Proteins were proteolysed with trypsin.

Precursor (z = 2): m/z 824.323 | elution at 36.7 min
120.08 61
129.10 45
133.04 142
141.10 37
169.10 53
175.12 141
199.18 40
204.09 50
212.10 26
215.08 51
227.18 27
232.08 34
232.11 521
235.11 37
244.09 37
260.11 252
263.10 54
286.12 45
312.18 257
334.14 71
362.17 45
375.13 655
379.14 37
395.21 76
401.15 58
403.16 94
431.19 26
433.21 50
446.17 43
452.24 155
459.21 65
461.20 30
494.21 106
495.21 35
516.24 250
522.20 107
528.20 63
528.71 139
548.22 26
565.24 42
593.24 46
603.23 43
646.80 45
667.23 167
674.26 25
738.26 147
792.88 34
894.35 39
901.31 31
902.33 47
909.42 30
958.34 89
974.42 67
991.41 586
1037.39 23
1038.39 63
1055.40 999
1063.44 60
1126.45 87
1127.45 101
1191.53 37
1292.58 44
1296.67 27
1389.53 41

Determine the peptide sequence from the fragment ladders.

The precursor's neutral mass is 1646.631 Da, given m/z 824.323 and charge 2+.

y ladder, read from the C-terminal end, beginning with water plus a proton (19.018):
y1 175.12: +156.10 = R
y2 312.18: +137.06 = H
y3 459.21: +147.03 = M(+15.99)
y4 516.24: +57.03 = G
y5 667.23: +150.99 = C(+47.98)
y6 738.26: +71.03 = A
y? 1055.40: +317.14 = unidentified residues
y? 1126.45: +71.05 = A
Gap from the last y ion to MH+: 521.19 = unidentified residues

b fragments, read from the N-terminus, starting with one proton (1.007):
b2 260.11: +259.10 = tentatively C(+57.02) + V, or M + Q, order unknown
b3 375.13: +115.02 = D
b4 522.20: +147.07 = F
b5 593.24: +71.04 = A

These singly charged ions give only part of the sequence: {259.10}DFA{317.14}AC[+47.9847]GM[+15.9949]HR.

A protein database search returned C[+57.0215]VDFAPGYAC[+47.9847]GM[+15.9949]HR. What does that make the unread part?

The gap of 259.10 is C[+57.0215]V, calculated 259.099.
The gap of 317.14 is PGY, calculated 317.138.
Whole peptide: calculated 1646.628 Da, measured 1646.631.

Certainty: 90%
Identified fragments:
| m/z | ion |
|---|---|
| 1055.40 | y9 |
| 375.13 | b3 |
| 991.41 | y9-CH4SO |
| 232.11 | a2 |
| 312.18 | y2 |
| 260.11 | b2 |
| 516.24 | y4 |
| 667.23 | y5 |
| 452.24 | y4-CH4SO |
| 738.26 | y6 |
| 133.04 | a1 |
| 175.12 | y1 |
| 522.20 | b4 |
| 1127.45 | y10 iso1 |
| 1126.45 | y10 |
| 395.21 | y3-CH4SO |
| 334.14 | int(DFA) |
| 459.21 | y3 |
| 528.20 | y9++ |
| 1038.39 | y9-NH3 |
| 120.08 | imm(F) |
| 263.10 | int(DF) |
| 169.10 | int(AP) |
| 433.21 | int(VDFA) |
| 593.24 | b5 |
| 362.17 | int(VDF) |
| 603.23 | y5-CH4SO |
| 565.24 | a5 |
| 894.35 | y8-CH4SO |
| 141.10 | int(AP-CO) |
| 235.11 | int(YA) |
| 431.19 | int(DFAP) |
| 674.26 | y6-CH4SO |